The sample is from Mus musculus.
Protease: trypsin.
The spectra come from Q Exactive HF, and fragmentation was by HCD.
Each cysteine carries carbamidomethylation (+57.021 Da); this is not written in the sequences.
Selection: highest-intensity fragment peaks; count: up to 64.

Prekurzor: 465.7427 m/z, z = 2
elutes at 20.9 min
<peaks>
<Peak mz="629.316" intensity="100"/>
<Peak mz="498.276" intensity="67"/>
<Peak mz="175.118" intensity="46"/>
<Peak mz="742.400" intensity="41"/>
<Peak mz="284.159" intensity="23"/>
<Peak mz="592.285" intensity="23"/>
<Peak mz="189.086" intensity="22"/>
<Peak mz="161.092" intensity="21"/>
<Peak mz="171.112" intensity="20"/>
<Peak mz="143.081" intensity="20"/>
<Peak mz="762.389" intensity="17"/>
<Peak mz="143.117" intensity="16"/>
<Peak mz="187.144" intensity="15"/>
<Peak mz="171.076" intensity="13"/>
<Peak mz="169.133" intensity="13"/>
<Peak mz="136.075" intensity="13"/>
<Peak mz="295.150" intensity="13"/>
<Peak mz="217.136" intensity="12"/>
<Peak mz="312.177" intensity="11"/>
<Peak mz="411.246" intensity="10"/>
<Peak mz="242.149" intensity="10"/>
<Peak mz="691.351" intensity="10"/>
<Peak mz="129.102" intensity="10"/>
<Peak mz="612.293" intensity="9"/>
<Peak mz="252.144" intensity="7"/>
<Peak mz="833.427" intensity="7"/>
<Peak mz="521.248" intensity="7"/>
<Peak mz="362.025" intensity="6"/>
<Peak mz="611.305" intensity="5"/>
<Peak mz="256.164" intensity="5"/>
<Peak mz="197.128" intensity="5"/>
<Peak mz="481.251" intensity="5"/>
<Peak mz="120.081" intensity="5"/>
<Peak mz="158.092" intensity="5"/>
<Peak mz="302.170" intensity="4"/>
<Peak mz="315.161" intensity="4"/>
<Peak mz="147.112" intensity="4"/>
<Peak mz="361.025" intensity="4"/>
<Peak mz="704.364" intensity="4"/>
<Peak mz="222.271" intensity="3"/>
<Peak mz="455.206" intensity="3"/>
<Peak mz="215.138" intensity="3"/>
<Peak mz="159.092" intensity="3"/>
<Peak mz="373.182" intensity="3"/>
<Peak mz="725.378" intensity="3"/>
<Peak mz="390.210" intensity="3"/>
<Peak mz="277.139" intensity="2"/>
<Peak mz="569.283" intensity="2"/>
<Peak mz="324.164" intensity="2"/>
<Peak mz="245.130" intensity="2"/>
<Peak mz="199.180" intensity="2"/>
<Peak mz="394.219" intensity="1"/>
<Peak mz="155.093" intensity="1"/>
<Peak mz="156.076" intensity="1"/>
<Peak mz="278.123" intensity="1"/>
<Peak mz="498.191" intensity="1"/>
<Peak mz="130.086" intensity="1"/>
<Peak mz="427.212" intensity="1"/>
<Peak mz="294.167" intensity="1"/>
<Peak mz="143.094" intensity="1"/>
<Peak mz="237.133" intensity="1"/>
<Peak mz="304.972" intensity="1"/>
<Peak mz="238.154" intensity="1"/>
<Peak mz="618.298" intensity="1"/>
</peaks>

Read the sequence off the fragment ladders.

Precursor at m/z 465.7427 and 2+, hence neutral mass 929.471 Da.

The y ions, taken from the C-terminus, build up from water plus a proton (19.018):
y1 175.118: +156.100 = R
y2 312.177: +137.059 = H
y3 411.246: +99.069 = V
y4 498.276: +87.030 = S
y5 629.316: +131.040 = M
y6 742.400: +113.084 = L/I
From: last y ion; to: whole peptide (MH+); difference: 188.08 = perhaps G + M, or S + T (order unknown)

In the b series, reading runs from the N-terminus and begins at a proton (1.007):
b2 189.086: +188.079 = perhaps G + M, or S + T (order unknown)
b3 302.170: +113.084 = L/I

Putting the steps together: {188.079}LMSVHR. This is not a full sequence. Any L could be I.

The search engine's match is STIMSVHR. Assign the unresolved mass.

The gap of 188.079 is ST, calculated 188.080.
Peptide mass: 929.475 Da (calculated).

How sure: very strong, 99%
Fragment ions: 629.316 y5; 498.276 y4; 175.118 y1; 742.400 y6; 284.159 b3-H2O; 189.086 b2; 161.092 a2; 187.144 TI-CO internal; 171.076 b2-H2O; 295.150 y2-NH3; 217.136 IM-CO internal; 312.177 y2; 411.246 y3; 612.293 y5-NH3; 611.305 y5-H2O; 197.128 TI-H2O internal; 481.251 y4-NH3; 158.092 y1-NH3; 302.170 b3; 315.161 y5++; 455.206 MSVH internal; 215.138 TI internal; 725.378 y6-NH3; 324.164 SVH internal; 245.130 IM internal; 394.219 y3-NH3; 294.167 y2-H2O; 237.133 VH internal